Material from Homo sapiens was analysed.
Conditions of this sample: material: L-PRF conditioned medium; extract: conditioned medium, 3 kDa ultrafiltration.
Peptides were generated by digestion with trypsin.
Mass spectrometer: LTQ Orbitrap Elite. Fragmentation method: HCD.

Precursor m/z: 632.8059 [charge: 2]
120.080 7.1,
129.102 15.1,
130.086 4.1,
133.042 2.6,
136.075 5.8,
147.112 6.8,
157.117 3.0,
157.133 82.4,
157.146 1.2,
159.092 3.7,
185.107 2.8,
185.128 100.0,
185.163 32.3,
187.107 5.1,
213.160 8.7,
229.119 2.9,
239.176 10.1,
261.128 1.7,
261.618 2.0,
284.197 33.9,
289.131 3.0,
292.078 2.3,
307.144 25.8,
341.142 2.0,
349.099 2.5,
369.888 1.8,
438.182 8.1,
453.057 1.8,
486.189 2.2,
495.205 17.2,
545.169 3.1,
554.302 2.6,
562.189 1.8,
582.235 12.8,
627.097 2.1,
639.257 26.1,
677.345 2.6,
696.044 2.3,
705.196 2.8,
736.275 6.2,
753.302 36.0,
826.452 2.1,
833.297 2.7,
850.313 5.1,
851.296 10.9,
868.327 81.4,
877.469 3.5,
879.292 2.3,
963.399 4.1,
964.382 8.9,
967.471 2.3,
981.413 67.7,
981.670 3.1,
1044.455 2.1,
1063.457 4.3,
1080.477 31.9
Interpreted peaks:
y1-H2O: 129.102
y1-NH3: 130.086
imm. C(cam): 133.042
y1: 147.112
a2: 157.133
b2: 185.128
int(LV-CO): 185.163
int(LV): 213.160
int(ID): 229.119
b3: 284.197
y2-H2O: 289.131
int(MC(cam)): 292.078
y2: 307.144
int(GMC(cam)): 349.099
y3: 438.182
y4: 495.205
y5: 582.235
y6: 639.257
y7-NH3: 736.275
y7: 753.302
y8-H2O: 850.313
y8-NH3: 851.296
y8: 868.327
y9-H2O: 963.399
y9-NH3: 964.382
y9: 981.413
y10-NH3: 1063.457
y10: 1080.477
Top candidate: ALVIDNGSGMC(cam)K [0.99]
Modified residues: carbamidomethylation on C11 | Elemental formula: C51H89N15O18S2 | Monoisotopic mass: 1263.5951 Da | Matched intensity: 88% | Backbone bonds with an ion: 10 of 11 | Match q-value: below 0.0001 | From protein: Actin, cytoplasmic 2 (ACTG1, P63261) | Taxon: Homo sapiens | Observed mass: 1263.597 Da | Stretches of unproven order: A1-L2